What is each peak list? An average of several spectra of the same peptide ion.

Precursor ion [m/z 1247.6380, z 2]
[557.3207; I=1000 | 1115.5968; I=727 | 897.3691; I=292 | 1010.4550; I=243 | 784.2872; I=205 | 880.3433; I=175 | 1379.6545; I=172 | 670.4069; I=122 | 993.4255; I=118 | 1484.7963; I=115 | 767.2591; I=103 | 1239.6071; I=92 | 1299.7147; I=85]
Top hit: FEFDNMIIGQAIPSNFIPAIEK (0.90)
Intensity explained: 97%
Bond coverage: 7 of 21
Residues whose order the peaks leave open: F1-M6, G9-Q10, A11-I12, P13-F16, P18-K22
Peak annotations:
y5 557.3207
y10 1115.5968
b7 897.3691
b8 1010.4550
b6 784.2872
b7-NH3 880.3433
b12 1379.6545
y6 670.4069
b8-NH3 993.4255
y14 1484.7963
b6-NH3 767.2591
y12 1299.7147

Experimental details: Taxon: Zea mays. The data were collected using CID fragmentation.